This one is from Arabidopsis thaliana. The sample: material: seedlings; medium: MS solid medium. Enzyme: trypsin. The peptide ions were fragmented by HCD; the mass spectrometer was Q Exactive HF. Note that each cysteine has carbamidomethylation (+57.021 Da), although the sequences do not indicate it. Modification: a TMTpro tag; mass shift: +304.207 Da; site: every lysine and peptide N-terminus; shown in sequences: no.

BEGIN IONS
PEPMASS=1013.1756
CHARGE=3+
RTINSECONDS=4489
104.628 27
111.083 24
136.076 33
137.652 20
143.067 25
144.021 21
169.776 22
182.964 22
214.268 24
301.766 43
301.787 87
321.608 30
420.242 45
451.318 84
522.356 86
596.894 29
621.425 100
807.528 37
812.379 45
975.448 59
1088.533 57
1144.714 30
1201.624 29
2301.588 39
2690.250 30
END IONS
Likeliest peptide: N[+0.9840]GYGDYLIEEEEGVNDQSVVAK
Posterior probability: 0.90
Other candidates: none in contention
Chemical formula: C120[13C]14H207N27[15N]4O48
Calculated monoisotopic mass: 3036.5061 Da
Precursor neutral mass: 3036.505 Da
What each peak is: immonium Y = 136.076, b1 = 420.242, y1 = 451.318, y2 = 522.356, y3 = 621.425, y5 = 807.528, b5 = 812.379, b6 = 975.448, b7 = 1088.533, b8 = 1201.624